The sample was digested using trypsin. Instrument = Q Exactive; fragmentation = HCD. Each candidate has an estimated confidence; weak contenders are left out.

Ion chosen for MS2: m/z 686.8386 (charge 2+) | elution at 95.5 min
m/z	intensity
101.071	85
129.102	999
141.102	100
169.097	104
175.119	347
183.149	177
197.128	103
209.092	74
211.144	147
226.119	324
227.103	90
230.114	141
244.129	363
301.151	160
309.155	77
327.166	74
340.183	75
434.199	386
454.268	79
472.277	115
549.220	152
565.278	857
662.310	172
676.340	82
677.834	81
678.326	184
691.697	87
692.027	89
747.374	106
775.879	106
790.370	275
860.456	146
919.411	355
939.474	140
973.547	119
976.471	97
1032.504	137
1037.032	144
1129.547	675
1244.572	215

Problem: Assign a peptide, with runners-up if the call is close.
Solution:
#1 KDPLEQIDSGDR, 0.99

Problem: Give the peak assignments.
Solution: 101.071 -> imm. Q | 175.119 -> y1 | 183.149 -> int(PL-CO) | 211.144 -> int(PL) | 226.119 -> b2-H2O | 227.103 -> b2-NH3 | 244.129 -> b2 | 434.199 -> y4 | 454.268 -> b4 | 565.278 -> y10(2+) | 662.310 -> y6 | 677.834 -> prec-H2O(2+) | 678.326 -> prec-NH3(2+) | 790.370 -> y7 | 919.411 -> y8 | 939.474 -> b8 | 1032.504 -> y9 | 1129.547 -> y10 | 1244.572 -> y11

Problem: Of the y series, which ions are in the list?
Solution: y1, y4, y6, y7, y8, y9, y10 and y11.

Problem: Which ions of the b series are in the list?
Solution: b2, b4 and b8.

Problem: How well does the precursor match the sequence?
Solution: The calculated m/z comes out at 686.8388, for an error of -0.3 ppm.